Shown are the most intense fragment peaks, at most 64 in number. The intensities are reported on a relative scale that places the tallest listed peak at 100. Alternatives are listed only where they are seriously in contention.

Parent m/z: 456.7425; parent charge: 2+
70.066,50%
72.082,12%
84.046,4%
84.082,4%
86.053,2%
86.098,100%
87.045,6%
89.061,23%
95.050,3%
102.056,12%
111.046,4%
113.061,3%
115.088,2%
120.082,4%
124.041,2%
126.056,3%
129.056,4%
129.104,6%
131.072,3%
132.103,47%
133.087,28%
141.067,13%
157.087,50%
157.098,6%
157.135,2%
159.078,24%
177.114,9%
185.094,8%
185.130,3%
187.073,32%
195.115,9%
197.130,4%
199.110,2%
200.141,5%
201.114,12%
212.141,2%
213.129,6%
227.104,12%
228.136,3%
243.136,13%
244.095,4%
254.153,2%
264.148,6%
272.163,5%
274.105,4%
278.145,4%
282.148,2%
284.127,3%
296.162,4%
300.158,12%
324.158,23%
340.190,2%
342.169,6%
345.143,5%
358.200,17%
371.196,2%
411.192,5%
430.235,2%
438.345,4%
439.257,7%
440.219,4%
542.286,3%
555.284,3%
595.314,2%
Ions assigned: 132.103 is y1, 358.200 is y3, 542.286 is y5, 187.073 is b2, 300.158 is b3, 371.196 is b4, 555.284 is b6, 243.136 is y2-H2O, 340.190 is y3-H2O, 595.314 is y6-H2O, 282.148 is b3-H2O, 440.219 is b5-H2O, 159.078 is a2, 272.163 is a3, 157.098 is internal SP-CO, 157.135 is internal IA-CO, 185.094 is internal SP, 185.130 is internal IA, 195.115 is internal PP, 199.110 is internal PE-CO, 227.104 is internal PE, 324.158 is internal PPE, 411.192 is internal SPPE, 70.066 is Imm-P, 84.046 is Imm-E-H2O, 86.098 is Imm-L/I, 102.056 is Imm-E
Call: GEIASPPEL [very high]
Mods: none | Theoretical neutral mass: 911.4600 Da | Precursor error: +11.4 ppm | Intensity explained: 61% | Cleavages seen: 5 of 8 | Protein's organism: Homo sapiens

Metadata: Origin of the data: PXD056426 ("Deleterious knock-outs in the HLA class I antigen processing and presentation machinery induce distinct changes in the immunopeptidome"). Source organism: Homo sapiens. HLA-I complexes immunoprecipitated with cross-linked W6/32 antibody from 10^8 cells, C18 desalting, iRT spike-in; Easy-nLC 1200 with 450 mm C18 column, 120 min gradient, Q Exactive HF-X, DDA Top20 and DIA. Data were acquired on peptides that had not been treated with a protease. Fragmented by HCD.